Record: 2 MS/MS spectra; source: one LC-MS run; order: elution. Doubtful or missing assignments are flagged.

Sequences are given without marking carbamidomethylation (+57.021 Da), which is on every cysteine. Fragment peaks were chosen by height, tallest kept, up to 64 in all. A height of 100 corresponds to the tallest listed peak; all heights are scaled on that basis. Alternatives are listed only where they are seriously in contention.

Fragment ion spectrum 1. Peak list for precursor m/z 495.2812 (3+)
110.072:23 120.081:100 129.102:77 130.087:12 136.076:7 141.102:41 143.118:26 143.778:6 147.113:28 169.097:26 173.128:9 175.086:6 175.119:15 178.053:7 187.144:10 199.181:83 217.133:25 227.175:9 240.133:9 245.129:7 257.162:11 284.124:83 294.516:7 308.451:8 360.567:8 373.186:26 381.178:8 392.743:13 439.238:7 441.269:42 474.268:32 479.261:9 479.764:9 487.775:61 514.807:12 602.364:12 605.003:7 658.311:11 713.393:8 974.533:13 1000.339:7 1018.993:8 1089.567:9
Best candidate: LLPADPFQKAQQK (confidence 0.95)
Chemical formula: C68H110N18O19
Calculated monoisotopic mass: 1482.8195 Da
Intensity explained: 74%
Bonds covered: 6 of 12
Protein's organism: Salmo salar
Fragment annotation:
110.072 23 ?
120.081 100 F immonium
129.102 77 y1-H2O
130.087 12 y1-NH3
136.076 7 ?
141.102 41 int. PA-CO
143.118 26 ?
143.778 6 ?
147.113 28 y1
169.097 26 int. PA
173.128 9 ?
175.086 6 ?
175.119 15 ?
178.053 7 ?
187.144 10 ?
199.181 83 a2
217.133 25 int. PF-CO
227.175 9 b2
240.133 9 ?
245.129 7 int. PF
257.162 11 y2-H2O
284.124 83 int. PAD
294.516 7 ?
308.451 8 ?
360.567 8 ?
373.186 26 int. PFQ
381.178 8 int. PADP
392.743 13 ?
439.238 7 ?
441.269 42 ?
474.268 32 y4
479.261 9 y8-NH3++
479.764 9 y8-NH3++ 13C
487.775 61 y8++
514.807 12 ?
602.364 12 y5
605.003 7 ?
658.311 11 ?
713.393 8 y6-NH3
974.533 13 y8
1000.339 7 ?
1018.993 8 ?
1089.567 9 y9

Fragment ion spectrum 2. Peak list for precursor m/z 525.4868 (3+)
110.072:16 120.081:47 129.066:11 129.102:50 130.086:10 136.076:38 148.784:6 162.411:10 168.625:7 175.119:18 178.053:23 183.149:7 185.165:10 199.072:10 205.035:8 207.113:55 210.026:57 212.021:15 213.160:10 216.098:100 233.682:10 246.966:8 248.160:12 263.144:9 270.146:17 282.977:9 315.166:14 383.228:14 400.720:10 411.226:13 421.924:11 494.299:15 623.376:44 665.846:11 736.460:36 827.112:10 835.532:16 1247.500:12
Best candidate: no reliable match

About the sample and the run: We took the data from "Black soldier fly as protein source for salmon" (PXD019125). The sample was taken from Salmo salar. Proteolysis: trypsin. Mass spectrometer Q Exactive, fragmentation HCD.